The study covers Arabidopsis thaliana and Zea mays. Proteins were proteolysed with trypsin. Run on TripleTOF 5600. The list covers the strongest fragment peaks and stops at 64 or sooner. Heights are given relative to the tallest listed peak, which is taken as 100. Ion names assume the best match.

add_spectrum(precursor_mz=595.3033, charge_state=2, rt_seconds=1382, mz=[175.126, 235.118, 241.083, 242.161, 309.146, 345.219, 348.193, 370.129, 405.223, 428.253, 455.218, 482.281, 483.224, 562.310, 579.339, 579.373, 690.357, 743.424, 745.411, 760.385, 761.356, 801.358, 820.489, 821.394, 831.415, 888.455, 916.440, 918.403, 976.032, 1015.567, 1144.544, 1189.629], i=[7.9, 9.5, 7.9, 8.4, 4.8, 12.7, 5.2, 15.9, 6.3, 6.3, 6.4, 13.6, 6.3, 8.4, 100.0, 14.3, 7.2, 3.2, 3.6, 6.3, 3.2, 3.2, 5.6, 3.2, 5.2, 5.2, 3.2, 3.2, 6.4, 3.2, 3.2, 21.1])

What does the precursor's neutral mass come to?
The calculation (m/z − 1.00728) × 2 returns 1188.592 Da.

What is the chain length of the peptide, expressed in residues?
Length: 10 residues.

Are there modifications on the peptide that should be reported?
Yes, the peptide carries cyclisation to pyroglutamate on the N-terminus.

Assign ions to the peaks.
175.13 [y1+]; 235.12 [int PH]; 241.08 [b2+]; 345.22 [y3+]; 370.13 [b3+]; 405.22 [int PHAV]; 455.22 [a4+]; 482.28 [y4+]; 483.22 [b4+]; 562.31 [y5-NH3+]; 579.34 [y5+]; 690.36 [y6-NH3+]; 820.49 [y7+]; 916.44 [b8+]

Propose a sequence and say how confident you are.
(-17.03)-QEELQPHAVR (near certain)

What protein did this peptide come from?
Permease I (ZEAMMB73_Zm00001d034678, A0A1D6LA19, Zea mays), residues 8 to 17; the same sequence is also encoded elsewhere (other genes: 10).